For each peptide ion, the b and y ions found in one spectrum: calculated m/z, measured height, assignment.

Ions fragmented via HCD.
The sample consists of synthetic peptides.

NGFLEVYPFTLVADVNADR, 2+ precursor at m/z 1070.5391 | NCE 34
175.119/19 (y1)
290.146/2 (y2)
361.183/2 (y3)
475.226/6 (y4)
574.294/35 (y5)
689.321/5 (y6)
760.358/11 (y7)
859.427/10 (y8)
972.511/7 (y9)
1073.559/8 (y10)
1220.627/7 (y11)
1317.680/100 (y12)
1480.743/41 (y13)
1579.812/12 (y14)
1708.854/6 (y15)
1821.938/1 (y16)

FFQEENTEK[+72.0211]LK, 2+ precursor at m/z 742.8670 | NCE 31
147.113/43 (y1)
260.197/31 (y2)
295.144/54 (b2)
423.203/30 (b3)
460.313/40 (y3)
467.248/1 (y7²⁺)
531.769/1 (y8²⁺)
552.245/10 (b4)
589.356/25 (y4)
595.799/4 (y9²⁺)
613.272/1 (b9²⁺)
669.333/1 (y10²⁺)
681.288/4 (b5)
690.403/37 (y5)
795.331/2 (b6)
804.446/55 (y6)
896.378/4 (b7)
933.489/66 (y7)
1062.531/100 (y8)
1190.590/48 (y9)
1225.537/1 (b9)
1337.658/6 (y10)

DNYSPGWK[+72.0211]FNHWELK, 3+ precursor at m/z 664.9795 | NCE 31
147.113/25 (y1)
195.123/1 (y3²⁺)
230.077/99 (b2)
260.197/30 (y2)
356.692/1 (y5²⁺)
389.239/6 (y3)
393.140/20 (b3)
413.714/1 (y6²⁺)
480.173/6 (b4)
487.248/1 (y7²⁺)
575.319/15 (y4)
587.306/6 (y8²⁺)
641.280/1 (b10²⁺)
680.346/10 (y9²⁺)
708.857/12 (y10²⁺)
712.378/9 (y5)
757.383/100 (y11²⁺)
800.899/22 (y12²⁺)
820.326/1 (b7)
826.421/10 (y6)
882.431/5 (y13²⁺)
939.452/7 (y14²⁺)
973.489/18 (y7)
1173.605/7 (y8)
1359.684/1 (y9)
1416.706/5 (y10)
1513.759/2 (y11)
1604.692/1 (b12)

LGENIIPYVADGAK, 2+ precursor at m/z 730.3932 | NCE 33
147.113/10 (y1)
171.113/8 (b2)
218.150/2 (y2)
275.171/9 (y3)
300.155/8 (b3)
390.198/8 (y4)
410.714/2 (y8²⁺)
414.198/21 (b4)
461.235/14 (y5)
527.282/16 (b5)
560.304/8 (y6)
640.366/2 (b6)
723.367/6 (y7)
820.420/100 (y8)
933.504/36 (y9)
1046.588/6 (y10)
1160.631/3 (y11)
1242.636/2 (b12)
1346.695/4 (y13)

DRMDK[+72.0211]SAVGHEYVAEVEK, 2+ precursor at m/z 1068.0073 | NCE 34
147.113/16 (y1)
276.155/16 (y2)
375.224/21 (y3)
504.266/19 (y4)
518.203/36 (b4)
575.304/29 (y5)
585.272/28 (b10²⁺)
649.793/90 (b11²⁺)
674.372/12 (y6)
731.325/100 (b12²⁺)
780.859/67 (b13²⁺)
816.378/52 (b14²⁺)
876.388/9 (b7)
880.899/83 (b15²⁺)
930.433/15 (b16²⁺)
975.456/39 (b8)
994.955/17 (b17²⁺)
1010.494/14 (y17²⁺)
1032.478/25 (b9)
1169.537/16 (b10)
1298.579/23 (b11)
1461.643/10 (b12)
1560.711/17 (b13)
1631.748/11 (b14)
1760.791/12 (b15)

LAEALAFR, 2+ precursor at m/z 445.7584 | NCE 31
175.119/24 (y1)
185.128/52 (b2)
253.658/3 (y4²⁺)
314.171/11 (b3)
322.187/11 (y2)
385.208/5 (b4)
393.224/23 (y3)
506.309/21 (y4)
577.346/46 (y5)
706.388/100 (y6)
777.425/68 (y7)

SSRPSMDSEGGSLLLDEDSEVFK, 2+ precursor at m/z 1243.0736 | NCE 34
147.113/41 (y1)
294.181/100 (y2)
331.172/36 (b3)
393.250/45 (y3)
522.292/11 (y4)
589.741/12 (b12²⁺)
609.324/42 (y5)
646.283/12 (b13²⁺)
724.351/13 (y6)
761.325/64 (b7)
853.394/22 (y7)
968.421/21 (y8)
977.399/27 (b9)
1034.421/12 (b10)
1081.505/16 (y9)
1178.474/15 (b12)
1194.589/10 (y10)
1291.558/40 (b13)
1404.642/46 (b14)
1517.726/28 (b15)
1632.753/36 (b16)
1724.823/9 (y16)
1761.796/21 (b17)
1876.823/16 (b18)

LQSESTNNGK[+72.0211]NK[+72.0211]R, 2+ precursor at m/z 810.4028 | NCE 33
175.119/12 (y1)
242.150/42 (b2)
329.182/9 (b3)
375.235/7 (y2)
489.278/19 (y3)
689.394/8 (y4)
746.416/30 (y5)
860.458/19 (y6)
874.390/5 (b8)
974.501/29 (y7)
1075.549/25 (y8)
1162.581/48 (y9)
1291.624/18 (y10)
1378.656/100 (y11)

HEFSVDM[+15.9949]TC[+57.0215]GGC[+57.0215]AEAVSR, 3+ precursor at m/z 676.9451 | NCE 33
175.119/100 (y1)
262.151/46 (y2)
267.109/56 (b2)
358.156/9 (b6²⁺)
361.219/28 (y3)
414.177/19 (b3)
425.198/6 (y8²⁺)
431.674/29 (b7²⁺)
432.257/68 (y4)
482.197/16 (b8²⁺)
501.209/25 (b4)
561.299/69 (y5)
600.278/34 (b5)
632.336/85 (y6)
715.305/94 (b6)
849.388/61 (y8)
862.340/41 (b7)
906.410/72 (y9)
963.388/22 (b8)
1180.440/5 (b10)

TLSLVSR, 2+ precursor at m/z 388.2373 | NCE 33
175.119/20 (y1)
215.139/12 (b2)
262.151/6 (y2)
302.171/2 (b3)
361.219/13 (y3)
474.303/12 (y4)
561.336/100 (y5)
674.420/5 (y6)